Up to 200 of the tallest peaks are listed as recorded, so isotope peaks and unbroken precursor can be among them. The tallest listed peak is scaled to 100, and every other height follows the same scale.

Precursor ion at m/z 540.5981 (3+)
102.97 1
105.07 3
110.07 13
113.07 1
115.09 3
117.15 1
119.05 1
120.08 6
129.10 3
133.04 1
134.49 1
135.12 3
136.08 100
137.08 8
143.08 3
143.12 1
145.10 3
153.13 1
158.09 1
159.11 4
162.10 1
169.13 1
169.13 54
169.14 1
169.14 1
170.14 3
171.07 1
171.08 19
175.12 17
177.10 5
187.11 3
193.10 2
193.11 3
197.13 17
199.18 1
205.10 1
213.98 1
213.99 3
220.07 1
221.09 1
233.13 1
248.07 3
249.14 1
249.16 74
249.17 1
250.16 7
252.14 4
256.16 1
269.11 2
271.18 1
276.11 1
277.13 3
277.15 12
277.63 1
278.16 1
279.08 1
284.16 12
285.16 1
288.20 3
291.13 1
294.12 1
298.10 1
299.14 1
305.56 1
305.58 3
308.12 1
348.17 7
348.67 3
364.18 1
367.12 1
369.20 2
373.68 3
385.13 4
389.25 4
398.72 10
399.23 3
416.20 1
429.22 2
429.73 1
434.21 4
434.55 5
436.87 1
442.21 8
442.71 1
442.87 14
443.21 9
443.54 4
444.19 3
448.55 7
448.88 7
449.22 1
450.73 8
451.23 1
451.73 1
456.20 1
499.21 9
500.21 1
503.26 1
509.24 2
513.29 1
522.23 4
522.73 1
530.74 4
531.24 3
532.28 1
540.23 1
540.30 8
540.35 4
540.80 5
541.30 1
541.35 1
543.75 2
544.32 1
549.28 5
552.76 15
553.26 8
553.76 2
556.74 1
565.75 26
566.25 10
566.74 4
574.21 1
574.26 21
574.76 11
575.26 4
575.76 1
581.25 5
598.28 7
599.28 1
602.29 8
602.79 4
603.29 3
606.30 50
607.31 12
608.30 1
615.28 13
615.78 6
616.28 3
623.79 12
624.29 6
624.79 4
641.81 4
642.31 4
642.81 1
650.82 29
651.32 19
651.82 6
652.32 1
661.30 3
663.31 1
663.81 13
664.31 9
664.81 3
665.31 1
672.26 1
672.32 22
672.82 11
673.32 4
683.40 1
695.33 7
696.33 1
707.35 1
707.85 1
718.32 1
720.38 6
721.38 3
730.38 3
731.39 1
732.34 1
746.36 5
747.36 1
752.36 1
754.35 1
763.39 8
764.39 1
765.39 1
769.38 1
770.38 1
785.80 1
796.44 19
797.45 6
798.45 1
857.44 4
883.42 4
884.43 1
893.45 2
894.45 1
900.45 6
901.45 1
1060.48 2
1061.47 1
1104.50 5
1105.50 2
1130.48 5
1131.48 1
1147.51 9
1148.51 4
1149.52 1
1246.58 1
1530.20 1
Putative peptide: LYPVSC[Carbamidomethyl]HR[Deamidated]GC[Carbamidomethyl]TLR 0.90
Monoisotopic mass: 1618.7708 Da
Precursor error: +1.0 ppm
Bond coverage: 11 of 12
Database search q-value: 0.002
Protein match: Lactadherin (Mfge8, P21956)
Residues whose order the peaks leave open: L1-Y2
Interpreted peaks: 136.08 is Imm-Y; 249.16 is a2+; 169.13 is internal PV-CO; 606.30 is y5+; 565.75 is y9-NH3++; 672.32 is y11++; 574.26 is y9++; 175.12 is y1+; 197.13 is internal PV; 663.81 is y11-NH3++; 615.28 is y10-NH3++; 110.07 is Imm-H; 607.31 is y5+ isotope; 284.16 is internal PVS; 623.79 is y10++; 277.15 is b2+; 672.82 is y11++ isotope; 574.76 is y9++ isotope; 566.25 is y9-NH3++ isotope; 664.31 is y11-NH3++ isotope; 1147.51 is y9+; 442.21 is y7-NH3++; 137.08 is Imm-Y isotope; 763.39 is y6+; 450.73 is y7++; 448.55 is y11+++; 250.16 is a2+ isotope; 448.88 is y11+++ isotope; 615.78 is y10-NH3++ isotope; 624.29 is y10++ isotope; 900.45 is y7+; 746.36 is y6-NH3+; 1130.48 is y9-NH3+; 581.25 is internal PVSC[Carbamidomethyl]H; 549.28 is y4+; 673.32 is y11++ 2nd isotope; 159.11 is internal VS-CO; 385.13 is internal SC[Carbamidomethyl]H; 575.26 is y9++ 2nd isotope; 1148.51 is y9+ isotope; 566.74 is y9-NH3++ 2nd isotope; 389.25 is y3+; 530.74 is y8++; 624.79 is y10++ 2nd isotope; 522.23 is y8-NH3++; 883.42 is y7-NH3+; 288.20 is y2+; 170.14 is internal PV-CO isotope; 248.07 is internal SC[Carbamidomethyl]; 664.81 is y11-NH3++ 2nd isotope; 373.68 is y6-NH3++; 616.28 is y10-NH3++ 2nd isotope; 444.19 is internal PVSC[Carbamidomethyl]; 531.24 is y8++ isotope; 187.11 is internal VS; 1060.48 is y8+; 298.10 is internal C[Carbamidomethyl]H; 764.39 is y6+ isotope; 449.22 is y11+++ 2nd isotope; 1149.52 is y9+ 2nd isotope; 451.23 is y7++ isotope; 133.04 is Imm-C(cam); 1061.47 is y8+ isotope; 884.43 is y7-NH3+ isotope; 901.45 is y7+ isotope; 1131.48 is y9-NH3+ isotope; 608.30 is y5+ 2nd isotope; 442.71 is y7-NH3++ isotope; 158.09 is y1-NH3+; 285.16 is internal PVS isotope; 1246.58 is y10+; 747.36 is y6-NH3+ isotope; 663.31 is y11-H2O++; 220.07 is internal SC[Carbamidomethyl]-CO; 522.73 is y8-NH3++ isotope; 451.73 is y7++ 2nd isotope; 665.31 is y11-NH3++ 3rd isotope; 367.12 is internal SC[Carbamidomethyl]H-H2O; 765.39 is y6+ 2nd isotope; 278.16 is b2+ isotope; 271.18 is y2-NH3+; 416.20 is y10+++; 575.76 is y9++ 3rd isotope

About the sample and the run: In terms of species, the sample is from Mus musculus. The sample: treatment: pulsed SILAC heavy lysine diet. Digestion of the proteins employed trypsin. The fragments were produced by HCD.